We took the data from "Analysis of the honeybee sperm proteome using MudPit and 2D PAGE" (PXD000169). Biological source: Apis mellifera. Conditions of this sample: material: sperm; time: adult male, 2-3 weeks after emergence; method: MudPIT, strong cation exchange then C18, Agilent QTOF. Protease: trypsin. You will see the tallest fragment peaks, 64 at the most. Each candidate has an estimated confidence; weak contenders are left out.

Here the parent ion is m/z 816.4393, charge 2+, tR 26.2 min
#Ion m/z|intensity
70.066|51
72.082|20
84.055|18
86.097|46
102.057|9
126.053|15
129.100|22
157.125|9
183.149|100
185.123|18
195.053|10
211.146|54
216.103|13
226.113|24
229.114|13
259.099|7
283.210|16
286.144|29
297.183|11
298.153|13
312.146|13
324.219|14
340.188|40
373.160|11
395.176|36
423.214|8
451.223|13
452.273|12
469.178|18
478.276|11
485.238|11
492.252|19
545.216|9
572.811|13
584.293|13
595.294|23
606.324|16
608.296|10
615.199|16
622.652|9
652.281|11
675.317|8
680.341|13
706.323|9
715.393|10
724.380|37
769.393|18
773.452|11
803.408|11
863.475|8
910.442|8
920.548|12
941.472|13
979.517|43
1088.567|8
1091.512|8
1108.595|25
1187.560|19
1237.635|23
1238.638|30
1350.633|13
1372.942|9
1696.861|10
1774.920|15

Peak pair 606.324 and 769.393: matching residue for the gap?
The residue mass of tyrosine (Y) is 163.063, which matches the gap of 163.069.

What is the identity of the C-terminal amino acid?
Residue: lysine (K).

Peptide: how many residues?
Residues: 14.

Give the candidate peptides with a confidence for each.
ALPIEEPLYQSMLK
Confidence in the match: confident
Runners-up: -

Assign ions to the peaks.
| m/z | ion |
|---|---|
| 478.276 | y4 |
| 606.324 | y5 |
| 769.393 | y6 |
| 979.517 | y8 |
| 1108.595 | y9 |
| 1237.635 | y10 |
| 724.380 | y12^2+ |
| 185.123 | b2 |
| 863.475 | b8 |
| 129.100 | y1-H2O |
| 1091.512 | y9-NH3 |
| 715.393 | y12-H2O^2+ |
| 340.188 | int. PIE |
| 492.252 | int. LYQS |
| 70.066 | P immonium |
| 86.097 | L/I immonium |
| 102.057 | E immonium |
| 1238.638 | y10 M+1 |

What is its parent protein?
Uncharacterized protein LOC551661 (LOC551661, A0A7M7R7T4), residues 484 to 497.

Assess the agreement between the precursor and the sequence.
Theory gives m/z 816.4393; the error is then 0.0 ppm.